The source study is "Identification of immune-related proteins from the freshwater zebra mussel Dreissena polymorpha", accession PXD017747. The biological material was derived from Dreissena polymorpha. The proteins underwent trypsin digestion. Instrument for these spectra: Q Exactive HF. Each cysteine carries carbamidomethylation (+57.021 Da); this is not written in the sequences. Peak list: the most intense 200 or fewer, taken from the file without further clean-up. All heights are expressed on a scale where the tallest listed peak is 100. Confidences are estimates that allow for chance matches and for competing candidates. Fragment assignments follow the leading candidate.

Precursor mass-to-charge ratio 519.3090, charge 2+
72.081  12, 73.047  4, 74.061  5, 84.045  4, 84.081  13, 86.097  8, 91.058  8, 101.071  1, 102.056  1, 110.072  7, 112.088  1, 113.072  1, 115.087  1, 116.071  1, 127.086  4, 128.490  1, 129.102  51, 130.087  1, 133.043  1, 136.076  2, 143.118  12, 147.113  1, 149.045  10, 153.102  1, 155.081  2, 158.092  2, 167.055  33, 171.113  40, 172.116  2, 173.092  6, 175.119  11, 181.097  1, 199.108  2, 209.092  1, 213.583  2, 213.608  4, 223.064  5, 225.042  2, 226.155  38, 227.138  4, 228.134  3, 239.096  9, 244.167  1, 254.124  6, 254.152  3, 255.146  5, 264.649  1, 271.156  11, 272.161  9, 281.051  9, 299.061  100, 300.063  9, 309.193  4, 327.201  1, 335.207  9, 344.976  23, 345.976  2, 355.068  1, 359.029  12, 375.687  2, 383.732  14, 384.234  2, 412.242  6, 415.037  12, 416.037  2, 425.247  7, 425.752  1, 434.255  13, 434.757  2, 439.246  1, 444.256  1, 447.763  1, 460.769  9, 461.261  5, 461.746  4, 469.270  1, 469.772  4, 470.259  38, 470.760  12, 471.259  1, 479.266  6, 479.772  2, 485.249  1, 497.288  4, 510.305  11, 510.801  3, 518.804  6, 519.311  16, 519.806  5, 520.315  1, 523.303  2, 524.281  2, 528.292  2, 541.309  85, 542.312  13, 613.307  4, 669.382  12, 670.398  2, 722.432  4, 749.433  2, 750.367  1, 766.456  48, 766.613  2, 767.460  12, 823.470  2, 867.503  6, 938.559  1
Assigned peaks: 175.119 y1 | 444.256 y4 | 541.309 y5 | 271.156 y5²⁺ | 335.207 y6²⁺ | 867.503 y8 | 434.255 y8²⁺ | 938.559 y9 | 469.772 y9²⁺ | 171.113 b2 | 766.456 b8 | 383.732 b8²⁺ | 158.092 y1-NH3 | 255.146 y2-NH3 | 523.303 y5-H2O | 524.281 y5-NH3 | 425.247 y8-H2O²⁺ | 460.769 y9-H2O²⁺ | 461.261 y9-NH3²⁺ | 153.102 b2-H2O | 254.152 b3-H2O | 749.433 b8-NH3 | 143.118 a2 | 244.167 a3 | 510.305 prec-H2O²⁺ | 519.311 prec²⁺ | 309.193 internal TPK-H2O | 327.201 internal TPK | 72.081 immonium V | 74.061 immonium T | 84.081 immonium K-NH3 | 112.088 immonium R-NH3 | 172.116 b2+i | 384.234 b8²⁺+i | 425.752 y8-H2O²⁺+i | 434.757 y8²⁺+i | 542.312 y5+i | 767.460 b8+i
Top hit: VATPKPATPR
Conf.: confident
Modifications: none; Calculated mass: 1036.6029 Da; Precursor mass error: +0.5 ppm; Matched intensity: 42%; Bonds covered: 7 of 9; Source protein: FHA domain-containing protein (DPMN_065973, A0A9D3YWY0); Taxon: Dreissena polymorpha; Observed mass: 1036.603 Da